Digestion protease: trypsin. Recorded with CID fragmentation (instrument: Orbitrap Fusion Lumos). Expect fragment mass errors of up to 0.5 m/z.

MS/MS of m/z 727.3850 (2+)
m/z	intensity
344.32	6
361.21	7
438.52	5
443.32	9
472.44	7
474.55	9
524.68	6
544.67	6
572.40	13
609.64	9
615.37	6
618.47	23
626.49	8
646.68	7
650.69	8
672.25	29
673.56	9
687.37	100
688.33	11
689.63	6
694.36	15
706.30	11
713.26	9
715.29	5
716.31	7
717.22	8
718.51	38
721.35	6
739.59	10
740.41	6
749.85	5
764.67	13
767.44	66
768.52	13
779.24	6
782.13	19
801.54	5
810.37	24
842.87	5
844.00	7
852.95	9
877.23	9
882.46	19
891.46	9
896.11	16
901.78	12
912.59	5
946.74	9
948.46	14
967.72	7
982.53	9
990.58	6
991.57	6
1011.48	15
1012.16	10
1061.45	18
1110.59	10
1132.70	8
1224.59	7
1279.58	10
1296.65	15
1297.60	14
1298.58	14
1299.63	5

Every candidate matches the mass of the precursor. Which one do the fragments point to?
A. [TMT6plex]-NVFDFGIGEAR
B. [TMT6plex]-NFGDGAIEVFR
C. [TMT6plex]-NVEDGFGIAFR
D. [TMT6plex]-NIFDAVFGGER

[TMT6plex]-NVEDGFGIAFR (C). Series b and y, matched ions: 6 for A, 4 for B, 13 for C and 4 for D.

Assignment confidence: near certain
Peak labels: 344.32: b1, 443.32: b2, 572.40: b3, 687.37: b4, 688.33: b4 M+1, 716.31: a5, 718.51: p-H2O 2+, 767.44: y7, 768.52: y7 M+1, 882.46: y8, 891.46: b6, 948.46: b7, 1011.48: y9, 1061.45: b8, 1110.59: y10, 1132.70: b9, 1279.58: b10